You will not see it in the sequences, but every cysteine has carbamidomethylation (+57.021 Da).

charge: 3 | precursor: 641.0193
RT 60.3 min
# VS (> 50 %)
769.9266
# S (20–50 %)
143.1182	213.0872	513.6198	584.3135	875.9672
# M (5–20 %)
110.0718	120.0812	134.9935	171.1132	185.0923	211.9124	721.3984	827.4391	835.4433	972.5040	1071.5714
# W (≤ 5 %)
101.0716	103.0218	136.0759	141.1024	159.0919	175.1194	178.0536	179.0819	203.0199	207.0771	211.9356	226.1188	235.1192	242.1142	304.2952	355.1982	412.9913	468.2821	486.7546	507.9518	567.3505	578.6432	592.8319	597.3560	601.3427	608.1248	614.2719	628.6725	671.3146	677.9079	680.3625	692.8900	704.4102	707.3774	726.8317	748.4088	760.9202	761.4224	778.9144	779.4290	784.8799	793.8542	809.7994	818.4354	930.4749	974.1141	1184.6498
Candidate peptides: {"GLPDPGSLLVHSFQQLGR": "fairly high"}
Calculated monoisotopic mass: 1920.0217 Da | Cleavages seen: 12 of 17 | Protein's organism: Homo sapiens | Order not shown by the fragments: G1-L2, S7-L8, Q14-G17
Peak identities:
y(1)	175.1194
y(5)	601.3427
y(6)	748.4088
y(7)	835.4433
y(8)	972.5040
y(8)(2+)	486.7546
y(9)	1071.5714
y(10)	1184.6498
y(10)(2+)	592.8319
y(12)(2+)	692.8900
y(13)(2+)	721.3984
y(14)(2+)	769.9266
y(15)(2+)	827.4391
y(16)(2+)	875.9672
b(2)	171.1132
y(5)-17	584.3135
y(14)-18(2+)	760.9202
y(15)-18(2+)	818.4354
a(2)	143.1182
PD-28 internal	185.0923
PD internal	213.0872
PGS internal	242.1142
PGSL internal	355.1982
PGSLL internal	468.2821
PGSLLV internal	567.3505
immonium Q	101.0716
immonium H	110.0718
immonium F	120.0812

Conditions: The biological source of the sample is Homo sapiens. The sample: strain: U2OS; material: cells; method: Q Exactive HF; fraction: F6. Tandem mass spectra were obtained by HCD.